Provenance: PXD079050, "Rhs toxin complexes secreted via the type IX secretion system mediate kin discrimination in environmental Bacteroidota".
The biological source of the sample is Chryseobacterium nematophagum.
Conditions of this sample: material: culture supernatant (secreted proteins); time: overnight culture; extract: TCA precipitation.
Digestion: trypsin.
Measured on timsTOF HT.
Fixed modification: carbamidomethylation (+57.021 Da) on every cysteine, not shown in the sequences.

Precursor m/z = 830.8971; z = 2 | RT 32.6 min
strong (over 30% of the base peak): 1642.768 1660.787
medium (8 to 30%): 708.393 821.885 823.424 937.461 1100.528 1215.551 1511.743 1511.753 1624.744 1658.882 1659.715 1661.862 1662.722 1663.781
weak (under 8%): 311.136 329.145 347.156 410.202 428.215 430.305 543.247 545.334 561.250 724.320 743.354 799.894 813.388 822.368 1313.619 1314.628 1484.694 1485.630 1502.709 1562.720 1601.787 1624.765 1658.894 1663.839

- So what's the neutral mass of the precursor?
  From (m/z − 1.00728) × 2 we get 1659.780 Da.

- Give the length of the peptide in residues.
  Residue count: 15.

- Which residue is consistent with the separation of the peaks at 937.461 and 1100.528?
  The interval measures 163.067 and matches tyrosine (Y), residue mass 163.063.

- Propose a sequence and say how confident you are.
  GTTSVDYNDYN(+0.98)AVIK, near certain

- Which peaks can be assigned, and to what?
  430.305,y4
545.334,y5
708.393,y6
823.424,y7
937.461,y8
1100.528,y9
1215.551,y10
1314.628,y11
1502.709,y13
347.156,b4
561.250,b6
724.320,b7
1484.694,y13-H2O
743.354,y13-NH3(2+)
329.145,b4-H2O
428.215,b5-H2O
543.247,b6-H2O
821.885,p-H2O(2+)
822.368,p-NH3(2+)

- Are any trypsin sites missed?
  Zero missed sites.

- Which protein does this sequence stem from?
  DUF1735 domain-containing protein (D1632_04395, A0A3M7LEB5), residues 142 to 156.